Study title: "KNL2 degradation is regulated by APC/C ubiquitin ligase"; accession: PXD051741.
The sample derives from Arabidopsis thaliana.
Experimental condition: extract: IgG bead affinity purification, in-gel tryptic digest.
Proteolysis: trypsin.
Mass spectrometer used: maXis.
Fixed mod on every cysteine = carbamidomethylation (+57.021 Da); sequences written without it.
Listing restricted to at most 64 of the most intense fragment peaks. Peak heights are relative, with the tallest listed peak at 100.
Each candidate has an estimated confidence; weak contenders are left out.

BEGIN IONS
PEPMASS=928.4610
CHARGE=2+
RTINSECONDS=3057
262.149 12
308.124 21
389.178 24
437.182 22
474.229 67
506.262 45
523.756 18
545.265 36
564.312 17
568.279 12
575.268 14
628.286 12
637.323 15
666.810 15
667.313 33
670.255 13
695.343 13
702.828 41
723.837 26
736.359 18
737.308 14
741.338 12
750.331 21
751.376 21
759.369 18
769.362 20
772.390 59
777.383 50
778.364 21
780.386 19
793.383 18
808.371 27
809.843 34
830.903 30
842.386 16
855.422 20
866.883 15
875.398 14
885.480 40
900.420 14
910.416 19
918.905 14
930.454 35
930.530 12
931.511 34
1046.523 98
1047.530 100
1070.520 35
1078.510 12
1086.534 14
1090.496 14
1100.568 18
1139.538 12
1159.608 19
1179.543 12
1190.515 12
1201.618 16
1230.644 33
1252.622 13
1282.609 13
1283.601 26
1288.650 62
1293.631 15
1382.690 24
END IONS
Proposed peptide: GYSFISTSQIGGLAPDSR (0.99)
PTMs: none; Molecular formula: C81H126N22O28; Theoretical neutral mass: 1854.9112 Da; Intensity explained: 25%; Bonds covered: 9 of 17; Observed mass: 1854.907 Da; Order not fixed by the main ion series: G1-S3, F4-I5, S8-Q9, G11-L13, P15-D16, S17-R18
Peak identities:
y2	262.149
b3	308.124
b4-H2O	437.182
y4	474.229
y5	545.265
b5	568.279
y8	772.390
y9	885.480
y11	1100.568
y12	1201.618
y13	1288.650
b13-H2O	1293.631
b14	1382.690